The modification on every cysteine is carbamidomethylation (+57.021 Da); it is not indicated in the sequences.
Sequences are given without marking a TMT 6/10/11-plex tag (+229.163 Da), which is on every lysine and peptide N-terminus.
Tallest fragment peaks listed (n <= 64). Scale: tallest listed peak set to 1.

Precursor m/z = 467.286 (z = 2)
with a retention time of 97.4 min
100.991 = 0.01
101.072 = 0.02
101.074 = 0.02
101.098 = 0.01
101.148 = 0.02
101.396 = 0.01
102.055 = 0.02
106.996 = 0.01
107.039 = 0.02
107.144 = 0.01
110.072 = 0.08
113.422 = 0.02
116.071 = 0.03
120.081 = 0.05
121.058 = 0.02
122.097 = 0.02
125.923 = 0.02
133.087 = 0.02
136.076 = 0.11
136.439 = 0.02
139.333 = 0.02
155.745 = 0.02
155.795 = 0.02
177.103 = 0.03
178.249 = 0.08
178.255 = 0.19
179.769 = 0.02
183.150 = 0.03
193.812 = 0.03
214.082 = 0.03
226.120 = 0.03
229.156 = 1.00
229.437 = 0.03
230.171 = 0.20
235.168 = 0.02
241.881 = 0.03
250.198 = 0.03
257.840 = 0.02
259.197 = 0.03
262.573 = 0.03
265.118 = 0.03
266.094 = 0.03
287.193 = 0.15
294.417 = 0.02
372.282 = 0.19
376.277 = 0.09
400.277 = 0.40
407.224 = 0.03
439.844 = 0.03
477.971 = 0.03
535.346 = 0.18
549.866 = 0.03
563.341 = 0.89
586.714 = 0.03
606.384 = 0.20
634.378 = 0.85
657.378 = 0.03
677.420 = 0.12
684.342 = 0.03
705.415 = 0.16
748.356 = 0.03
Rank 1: GLYAAPL
Probability correct: 0.80
Also possible: another sequence or form [0.20]
Precursor neutral mass: 932.557 Da
Fragment ions: Imm-Y (136.076) | y2 (229.156) | whole tag (230.171) | a1 (259.197) | b1 (287.193) | a2 (372.282) | b2 (400.277) | a3 (535.346) | b3 (563.341) | a4 (606.384) | b4 (634.378) | a5 (677.420) | b5 (705.415)

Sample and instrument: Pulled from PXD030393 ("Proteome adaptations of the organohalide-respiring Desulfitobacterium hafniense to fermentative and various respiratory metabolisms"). Origin (species): Desulfitobacterium hafniense DCB-2. The sample: strain: DCB-2; material: cells; extract: OFF-Gel peptide fraction; fraction: 04. Peptides were produced with trypsin as the protease. Instrument = Orbitrap Fusion Lumos; fragmentation = HCD.